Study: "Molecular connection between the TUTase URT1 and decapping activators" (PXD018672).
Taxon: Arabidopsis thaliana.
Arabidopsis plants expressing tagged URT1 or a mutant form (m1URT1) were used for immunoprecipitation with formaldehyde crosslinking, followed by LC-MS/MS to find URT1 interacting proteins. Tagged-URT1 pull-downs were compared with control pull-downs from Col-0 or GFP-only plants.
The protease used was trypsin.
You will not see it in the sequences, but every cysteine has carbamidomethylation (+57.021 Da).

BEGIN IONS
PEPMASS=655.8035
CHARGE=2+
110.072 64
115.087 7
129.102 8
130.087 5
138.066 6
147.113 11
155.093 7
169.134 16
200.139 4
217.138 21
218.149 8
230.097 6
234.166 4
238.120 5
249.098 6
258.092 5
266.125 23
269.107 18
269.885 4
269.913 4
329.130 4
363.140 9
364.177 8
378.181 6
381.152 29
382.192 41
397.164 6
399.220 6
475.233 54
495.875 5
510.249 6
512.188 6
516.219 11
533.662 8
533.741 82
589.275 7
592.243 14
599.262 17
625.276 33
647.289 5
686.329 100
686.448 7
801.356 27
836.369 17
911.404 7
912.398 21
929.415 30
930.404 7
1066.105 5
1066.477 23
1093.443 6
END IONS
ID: IMHQDPNPCAK
Estimated probability: 99%
PTMs: only the fixed ones
Elemental formula: C54H87N17O17S2
Theoretical neutral mass: 1309.5907 Da
Precursor error: +1.3 ppm
Intensity explained: 81%
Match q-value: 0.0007
Residues the ladder does not order: none
Fragment ions:
110.072: imm. H
129.102: y1-H2O
130.087: y1-NH3
147.113: y1
200.139: y2-H2O
217.138: a2
218.149: y2
230.097: internal PC-CO
258.092: internal PC
266.125: internal HQ
269.107: internal MH
329.130: internal PCA
364.177: b3-H2O
378.181: y3
381.152: internal HQD
382.192: b3
397.164: internal MHQ
475.233: y4
510.249: b4
533.741: y9 2+
589.275: y5
599.262: y10 2+
625.276: b5
647.289: prec-NH3 2+
686.329: y6
801.356: y7
836.369: b7
911.404: y8-H2O
929.415: y8
1066.477: y9